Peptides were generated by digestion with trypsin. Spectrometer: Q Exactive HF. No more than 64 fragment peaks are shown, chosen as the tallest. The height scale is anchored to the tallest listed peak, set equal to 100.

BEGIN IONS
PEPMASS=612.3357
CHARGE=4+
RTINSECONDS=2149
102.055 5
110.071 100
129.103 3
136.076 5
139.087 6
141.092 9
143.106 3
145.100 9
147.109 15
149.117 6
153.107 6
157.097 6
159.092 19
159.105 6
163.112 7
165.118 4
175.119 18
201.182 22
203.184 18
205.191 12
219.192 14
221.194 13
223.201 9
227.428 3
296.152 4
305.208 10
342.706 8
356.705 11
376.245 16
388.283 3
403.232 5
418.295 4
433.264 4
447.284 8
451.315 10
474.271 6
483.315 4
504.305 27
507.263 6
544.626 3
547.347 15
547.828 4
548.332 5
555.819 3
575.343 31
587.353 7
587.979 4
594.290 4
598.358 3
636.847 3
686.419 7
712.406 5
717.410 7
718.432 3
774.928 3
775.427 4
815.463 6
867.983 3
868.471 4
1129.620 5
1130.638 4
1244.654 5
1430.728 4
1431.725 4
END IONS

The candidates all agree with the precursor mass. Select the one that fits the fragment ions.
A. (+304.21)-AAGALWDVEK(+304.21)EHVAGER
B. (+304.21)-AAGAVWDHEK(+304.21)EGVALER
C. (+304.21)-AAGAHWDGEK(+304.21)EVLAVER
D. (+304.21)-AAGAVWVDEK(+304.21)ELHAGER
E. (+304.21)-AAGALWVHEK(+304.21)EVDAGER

It is C, (+304.21)-AAGAHWDGEK(+304.21)EVLAVER.

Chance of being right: 99%
Peak labels:
- E immonium, 102.055
- H immonium, 110.071
- W immonium, 159.092
- y1, 175.119
- b5^2, 356.705
- b1, 376.245
- y3, 403.232
- b2, 447.284
- y4, 474.271
- b3, 504.305
- b7^2, 507.263
- b10^3, 544.626
- a4, 547.347
- b4, 575.343
- y5, 587.353
- y6, 686.419
- b5, 712.406
- y10^2, 717.410
- y11^2, 774.928
- y11^2 isotope, 775.427
- y7, 815.463
- y12^2, 867.983